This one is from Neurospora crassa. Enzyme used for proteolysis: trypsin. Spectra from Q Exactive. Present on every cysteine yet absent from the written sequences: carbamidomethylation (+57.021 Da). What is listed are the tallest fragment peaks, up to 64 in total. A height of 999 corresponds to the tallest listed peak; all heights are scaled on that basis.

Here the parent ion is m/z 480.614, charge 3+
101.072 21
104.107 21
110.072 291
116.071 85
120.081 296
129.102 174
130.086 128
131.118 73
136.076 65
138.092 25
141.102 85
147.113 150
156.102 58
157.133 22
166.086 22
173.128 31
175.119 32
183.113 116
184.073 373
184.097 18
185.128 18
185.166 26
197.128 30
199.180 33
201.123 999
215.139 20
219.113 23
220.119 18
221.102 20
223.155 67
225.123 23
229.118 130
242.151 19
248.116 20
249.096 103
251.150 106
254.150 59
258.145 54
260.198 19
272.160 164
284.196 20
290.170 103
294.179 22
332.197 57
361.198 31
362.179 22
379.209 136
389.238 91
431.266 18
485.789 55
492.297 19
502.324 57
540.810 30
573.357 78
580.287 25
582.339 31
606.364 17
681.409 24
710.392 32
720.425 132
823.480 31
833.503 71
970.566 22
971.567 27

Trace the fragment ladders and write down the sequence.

The precursor at m/z 480.614, charge 3+, has a neutral mass of 1438.820 Da.

y series, read from the C-terminus, starting from water plus a proton (19.018):
y1 147.113: +128.095 = K
y2 290.170: +143.057 = E(+14.02)
y3 389.238: +99.068 = V
y4 502.324: +113.086 = L/I
y5 573.357: +71.033 = A
y6 720.425: +147.068 = F
y7 833.503: +113.078 = L/I
y8 970.566: +137.063 = H
Mass difference, last y ion to MH+: 469.26 = a gap, left open

Reading, N- to C-terminus: [gap 469.26]HLFALVE[+14.0157]K (unresolved stretches are given as masses). Mass does not tell L from I, so L stands for either.

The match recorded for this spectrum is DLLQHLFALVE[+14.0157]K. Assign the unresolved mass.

469.26 = DLLQ (calculated 469.254)
Peptide mass: 1438.818 Da (calculated).

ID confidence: probable
Assigned peaks:
a2	201.123
imm F	120.081
imm H	110.072
y1-H2O	129.102
y2-H2O	272.160
y1	147.113
int(LQH)	379.209
y6	720.425
b2	229.118
y1-NH3	130.086
int(HL)	251.150
y2	290.170
y3	389.238
y5	573.357
y7	833.503
int(HL-CO)	223.155
int(LFA)	332.197
y4	502.324
y8^2	485.789
y9-H2O^2	540.810
int(FA)	219.113
int(AL-CO)	157.133
y8	970.566
imm Q	101.072
int(ALV)	284.196
int(LQ)	242.151
int(AL)	185.128
int(FALV)	431.266
y10^2	606.364